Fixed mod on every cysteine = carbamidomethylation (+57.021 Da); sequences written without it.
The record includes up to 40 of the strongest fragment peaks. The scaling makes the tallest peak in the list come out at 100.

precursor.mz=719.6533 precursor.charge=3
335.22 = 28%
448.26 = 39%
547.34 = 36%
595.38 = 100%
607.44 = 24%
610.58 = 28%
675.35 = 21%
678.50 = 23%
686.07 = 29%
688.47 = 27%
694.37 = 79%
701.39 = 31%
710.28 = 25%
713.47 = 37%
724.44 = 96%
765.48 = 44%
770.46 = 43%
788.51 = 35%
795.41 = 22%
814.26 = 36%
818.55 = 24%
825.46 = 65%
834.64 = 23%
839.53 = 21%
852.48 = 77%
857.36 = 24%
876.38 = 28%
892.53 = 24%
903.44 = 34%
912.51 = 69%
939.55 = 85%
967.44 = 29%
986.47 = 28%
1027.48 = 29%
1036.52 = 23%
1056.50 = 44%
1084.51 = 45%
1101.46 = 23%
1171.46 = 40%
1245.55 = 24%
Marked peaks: 335.22 y2 +CR | 448.26 y3 +I | 595.38 y4 +F | 724.44 y5 +E | 825.46 y6 +T | 912.51 y7 +S | 1027.48 y8 +D | 1084.51 y9 +G | 1171.46 y10 +S | 694.37 y12^2 +SE | 607.44 b5 | 770.46 b6 +Y | 857.36 b7 +S | 986.47 b8 +E | 1245.55 b11 +SGD | 839.53 b7-H2O
Candidate: YDSKLYSESGDSTEFICR (99%)
Chemical formula: C92H137N23O35S
Protein match: Complement factor H-like (LOC110070307, A0ABM5G968)
Position in protein: 897-914
Protein's organism: Pogona vitticeps
Neutral mass: 2155.938 Da
Order taken from the database: Y1-L5, C17-R18

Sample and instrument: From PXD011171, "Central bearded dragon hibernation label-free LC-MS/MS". The sample analysed here came from Pogona vitticeps. Digestion: trypsin. Measured on Orbitrap Fusion Lumos. Fragment tolerance: 0.5 m/z.